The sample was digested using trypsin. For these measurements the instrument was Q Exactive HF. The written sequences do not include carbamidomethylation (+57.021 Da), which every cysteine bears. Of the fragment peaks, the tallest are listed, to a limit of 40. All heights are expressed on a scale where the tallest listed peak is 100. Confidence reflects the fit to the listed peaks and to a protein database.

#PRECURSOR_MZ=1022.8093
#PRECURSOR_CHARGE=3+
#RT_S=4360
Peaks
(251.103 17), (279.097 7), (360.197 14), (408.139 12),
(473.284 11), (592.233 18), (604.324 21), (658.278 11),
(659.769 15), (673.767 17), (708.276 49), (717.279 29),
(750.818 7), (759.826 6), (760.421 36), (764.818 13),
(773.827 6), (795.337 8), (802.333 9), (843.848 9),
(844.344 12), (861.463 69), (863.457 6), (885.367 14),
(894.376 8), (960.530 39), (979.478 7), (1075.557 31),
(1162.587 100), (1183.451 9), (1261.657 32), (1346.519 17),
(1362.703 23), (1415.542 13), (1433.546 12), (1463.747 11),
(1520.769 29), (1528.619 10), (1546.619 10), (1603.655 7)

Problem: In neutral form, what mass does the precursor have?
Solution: 3065.406 Da, where the mass equals 3 times (m/z − 1.00728).

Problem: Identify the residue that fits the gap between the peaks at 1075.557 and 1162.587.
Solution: gap=87.030; residue=serine (S); residue mass=87.032

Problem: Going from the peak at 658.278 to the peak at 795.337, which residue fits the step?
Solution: The gap amounts to 137.059; the matching residue is histidine (H) at residue mass 137.059.

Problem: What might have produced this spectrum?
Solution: DYEIHHGGCGGYSIGTTVSDVTGVMIGQR
How sure: 99%
Next best: none found

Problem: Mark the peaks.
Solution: 251.10 a2 | 279.10 b2 | 360.20 y3 | 408.14 b3 | 473.28 y4 | 592.23 b11 2+ | 604.32 y5 | 658.28 b5 | 673.77 b12 2+ | 708.28 b13-H2O 2+ | 717.28 b13 2+ | 760.42 y7 | 764.82 b14-H2O 2+ | 773.83 b14 2+ | 795.34 b6 | 802.33 b15 2+ | 843.85 b16-H2O 2+ | 844.34 b16-H2O 2+ 13C | 861.46 y8 | 894.38 b17-H2O 2+ | 960.53 y9 | 1075.56 y10 | 1162.59 y11 | 1183.45 b11 | 1261.66 y12 | 1346.52 b12 | 1362.70 y13 | 1415.54 b13-H2O | 1433.55 b13 | 1463.75 y14 | 1520.77 y15 | 1528.62 b14-H2O | 1546.62 b14 | 1603.66 b15

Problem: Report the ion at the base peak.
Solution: The ion observed at m/z 1162.587 is y11. It represents the last 11 residues (SDVTGVMIGQR), charge 1+.

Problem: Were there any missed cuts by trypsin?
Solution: Missed cleavages: none.

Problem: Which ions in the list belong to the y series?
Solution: y3, y4, y5, y7, y8, y9, y10, y11, y12, y13, y14 and y15.